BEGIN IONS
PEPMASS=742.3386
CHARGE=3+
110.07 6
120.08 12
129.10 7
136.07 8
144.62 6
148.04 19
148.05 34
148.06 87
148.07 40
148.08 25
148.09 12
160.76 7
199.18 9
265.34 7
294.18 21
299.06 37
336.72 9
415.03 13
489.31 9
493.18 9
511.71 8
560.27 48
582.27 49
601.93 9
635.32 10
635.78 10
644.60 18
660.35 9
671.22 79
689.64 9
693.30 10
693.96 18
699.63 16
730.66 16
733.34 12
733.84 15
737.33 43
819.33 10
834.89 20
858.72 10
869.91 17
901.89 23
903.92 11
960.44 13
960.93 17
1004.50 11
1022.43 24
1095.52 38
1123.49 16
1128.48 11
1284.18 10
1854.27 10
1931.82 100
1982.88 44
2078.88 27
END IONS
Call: ASFNHFDKDHGGALGPEEFK and a sodium ion in place of a proton (+21.982 Da), position not fixed by the fragments
Assignment confidence: 0.40
Neutral mass: 2223.994 Da
Marked peaks: {"1931.82": "b18", "582.27": "y11^2", "2078.88": "b19", "901.89": "b17^2", "294.18": "y2", "834.89": "y15^2", "960.44": "y17^2", "120.08": "F immonium", "819.33": "b7", "689.64": "y18^3", "129.10": "y1-H2O", "110.07": "H immonium"}

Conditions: Species: Mus musculus. Sample details: material: CD4+ effector T cells; extract: Strep-Tactin affinity purification of PD-1 complexes. Protease used: trypsin. Measured on Orbitrap Fusion Lumos. Fragment peaks have been charge-reduced to 1+ wherever their charge could be determined.